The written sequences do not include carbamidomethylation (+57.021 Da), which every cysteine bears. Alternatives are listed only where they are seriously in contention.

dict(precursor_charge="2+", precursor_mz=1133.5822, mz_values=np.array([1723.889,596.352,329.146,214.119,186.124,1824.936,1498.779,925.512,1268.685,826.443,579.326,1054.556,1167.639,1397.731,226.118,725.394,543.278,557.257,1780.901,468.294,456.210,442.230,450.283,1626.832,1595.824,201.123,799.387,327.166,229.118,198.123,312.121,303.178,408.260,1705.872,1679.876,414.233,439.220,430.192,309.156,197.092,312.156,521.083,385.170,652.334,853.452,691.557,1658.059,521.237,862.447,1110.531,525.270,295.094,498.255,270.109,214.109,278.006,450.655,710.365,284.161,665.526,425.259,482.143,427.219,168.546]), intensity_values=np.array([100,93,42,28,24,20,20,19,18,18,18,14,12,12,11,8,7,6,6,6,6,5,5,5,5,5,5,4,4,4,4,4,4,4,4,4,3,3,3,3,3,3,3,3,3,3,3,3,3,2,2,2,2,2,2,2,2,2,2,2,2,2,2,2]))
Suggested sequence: NVDITPQTETLEVTEPPVRQ, 0.99
Backbone bonds with an ion: 15 of 19
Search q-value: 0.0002
Protein match: Electron transfer flavoprotein subunit beta (etfb-1, Q9TXI4)
Protein positions: 213-232
Taxon: Caenorhabditis elegans
Precursor neutral mass: 2265.150 Da
Peptide ends: one end was not made by the enzyme
Peaks accounted for:
1723.889,y15
596.352,y5
329.146,b3
214.119,b2
186.124,a2
1824.936,y16
1498.779,y13
925.512,y8
1268.685,y11
826.443,y7
579.326,y5-NH3
1054.556,y9
1167.639,y10
1397.731,y12
226.118,int. PQ
725.394,y6
543.278,b5
557.257,int. PQTET
456.210,int. PQTE
442.230,b4
450.283,int. PPVR
1626.832,y14
201.123,int. VT
327.166,int. TPQ
229.118,int. DI
198.123,int. PQ-CO
312.121,b3-NH3
303.178,y2
1705.872,y15-H2O
414.233,a4
309.156,int. TPQ-H2O
197.092,b2-NH3
862.447,y15²⁺
525.270,b5-H2O
427.219,int. DITP

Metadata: Origin (species): Caenorhabditis elegans. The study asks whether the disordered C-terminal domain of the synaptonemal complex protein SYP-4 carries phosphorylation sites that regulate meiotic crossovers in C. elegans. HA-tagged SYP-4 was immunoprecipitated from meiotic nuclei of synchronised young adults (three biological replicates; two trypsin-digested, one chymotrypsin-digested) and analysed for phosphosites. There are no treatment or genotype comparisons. Recorded for this sample: strain: syp-4::ha(ie29); gfp::cosa-1(meIs8); genotype: HA-tagged SYP-4, GFP-tagged COSA-1; material: meiotic nuclei from germline; time: young adult (48 hours after L1); medium: peptone-enriched nematode growth medium with E. coli OP50; treatment: bait: anti-HA antibody (SYP-4::HA); extract: anti-HA immunoprecipitation, in-gel digestion. Digested with chymotrypsin.